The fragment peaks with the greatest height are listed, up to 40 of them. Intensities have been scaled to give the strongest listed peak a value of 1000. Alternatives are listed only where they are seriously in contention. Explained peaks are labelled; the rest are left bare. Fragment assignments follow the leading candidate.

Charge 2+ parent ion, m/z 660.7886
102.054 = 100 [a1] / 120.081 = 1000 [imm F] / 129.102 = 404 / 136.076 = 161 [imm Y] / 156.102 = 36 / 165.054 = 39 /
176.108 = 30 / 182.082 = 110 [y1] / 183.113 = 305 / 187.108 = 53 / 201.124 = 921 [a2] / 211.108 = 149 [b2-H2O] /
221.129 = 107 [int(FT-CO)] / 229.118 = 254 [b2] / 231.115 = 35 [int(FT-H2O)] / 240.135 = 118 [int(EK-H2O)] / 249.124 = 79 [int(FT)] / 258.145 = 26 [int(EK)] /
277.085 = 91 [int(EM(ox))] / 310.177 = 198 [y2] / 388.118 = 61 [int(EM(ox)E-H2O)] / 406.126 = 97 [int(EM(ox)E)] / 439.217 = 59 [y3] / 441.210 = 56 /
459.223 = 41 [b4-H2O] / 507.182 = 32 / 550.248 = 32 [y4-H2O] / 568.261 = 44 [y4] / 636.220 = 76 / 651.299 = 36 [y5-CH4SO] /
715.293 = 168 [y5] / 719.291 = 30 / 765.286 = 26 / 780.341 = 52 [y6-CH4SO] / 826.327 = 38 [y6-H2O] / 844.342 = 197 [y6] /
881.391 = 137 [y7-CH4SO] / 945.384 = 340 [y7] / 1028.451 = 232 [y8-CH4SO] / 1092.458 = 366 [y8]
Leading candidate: EVFTEM(ox)EEKY (very strong, 99%)
Modified residues: oxidation on M6; Molecular formula: C58H85N11O22S; Intensity explained: 83%; Bonds covered: 8 of 9; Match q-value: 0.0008; Protein match: Splicing factor U2AF 35 kDa subunit (U2AF1, Q01081); Species: Homo sapiens; Residues the ladder does not order: E1-V2

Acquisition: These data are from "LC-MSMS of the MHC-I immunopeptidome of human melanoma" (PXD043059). The sample was taken from Homo sapiens. The sample: extract: MHC class I immunoprecipitated peptides. Digestion: none; peptides measured without protease treatment. Mass spectrometer used: orbitrap.